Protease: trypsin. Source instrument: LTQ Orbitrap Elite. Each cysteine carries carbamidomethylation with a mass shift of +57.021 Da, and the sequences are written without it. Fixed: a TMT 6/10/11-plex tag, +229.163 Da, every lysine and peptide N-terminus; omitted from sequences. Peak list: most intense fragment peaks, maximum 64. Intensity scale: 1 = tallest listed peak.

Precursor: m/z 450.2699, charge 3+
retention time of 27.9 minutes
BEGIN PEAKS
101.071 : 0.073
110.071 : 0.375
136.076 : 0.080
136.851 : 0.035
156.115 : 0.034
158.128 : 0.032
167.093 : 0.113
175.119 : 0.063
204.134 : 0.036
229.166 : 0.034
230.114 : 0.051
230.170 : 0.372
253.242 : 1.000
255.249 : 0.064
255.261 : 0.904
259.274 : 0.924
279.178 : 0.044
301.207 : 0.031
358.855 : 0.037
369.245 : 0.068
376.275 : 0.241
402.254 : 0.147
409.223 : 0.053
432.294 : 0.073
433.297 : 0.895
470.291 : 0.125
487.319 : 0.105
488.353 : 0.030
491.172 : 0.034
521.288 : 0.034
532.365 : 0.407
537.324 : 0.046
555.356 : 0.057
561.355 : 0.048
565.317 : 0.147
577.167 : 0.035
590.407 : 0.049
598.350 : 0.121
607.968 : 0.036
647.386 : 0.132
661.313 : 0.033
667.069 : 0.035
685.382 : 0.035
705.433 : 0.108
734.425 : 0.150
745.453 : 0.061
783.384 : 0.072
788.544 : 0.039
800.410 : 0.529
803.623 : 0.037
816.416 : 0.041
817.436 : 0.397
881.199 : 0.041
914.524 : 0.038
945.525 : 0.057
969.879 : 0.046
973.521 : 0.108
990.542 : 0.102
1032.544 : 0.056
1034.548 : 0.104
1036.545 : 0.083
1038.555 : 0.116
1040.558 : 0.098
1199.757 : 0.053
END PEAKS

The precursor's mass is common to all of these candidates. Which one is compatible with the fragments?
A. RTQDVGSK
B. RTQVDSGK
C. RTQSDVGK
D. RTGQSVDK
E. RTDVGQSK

Best fit: C
Matching b and y ions: 4 for A, 5 for B, 9 for C, 3 for D and 3 for E.

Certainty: 0.99
Ion assignments: 101.071 = Imm-Q; 230.170 = intact tag; 376.275 = y1; 409.223 = b5^2; 433.297 = y2; 470.291 = b2-NH3; 487.319 = b2; 532.365 = y3; 598.350 = b3-NH3; 647.386 = y4; 685.382 = b4-NH3; 734.425 = y5; 800.410 = b5-NH3; 817.436 = b5; 945.525 = y7-H2O; 973.521 = b7